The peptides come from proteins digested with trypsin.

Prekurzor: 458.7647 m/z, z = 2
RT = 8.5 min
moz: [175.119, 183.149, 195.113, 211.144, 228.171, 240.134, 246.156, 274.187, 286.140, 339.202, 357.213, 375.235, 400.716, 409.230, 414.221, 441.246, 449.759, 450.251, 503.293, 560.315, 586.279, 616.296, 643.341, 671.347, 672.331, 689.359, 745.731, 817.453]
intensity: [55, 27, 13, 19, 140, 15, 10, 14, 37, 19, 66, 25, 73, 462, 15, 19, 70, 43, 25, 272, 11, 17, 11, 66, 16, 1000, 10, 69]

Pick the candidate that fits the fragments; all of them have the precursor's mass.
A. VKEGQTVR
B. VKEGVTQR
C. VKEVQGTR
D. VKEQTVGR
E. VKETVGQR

The answer is A. For the b and y ions, the match counts are 11 for A, 8 for B, 7 for C, 7 for D and 7 for E.

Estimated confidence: near certain, 99%
Ions assigned:
175.119  y1
211.144  b2-NH3
228.171  b2
274.187  y2
339.202  b3-H2O
357.213  b3
375.235  y3
400.716  y7-NH3++
409.230  y7++
449.759  prec-H2O++
450.251  prec-NH3++
503.293  y4
560.315  y5
643.341  b6
671.347  y6-H2O
672.331  y6-NH3
689.359  y6
817.453  y7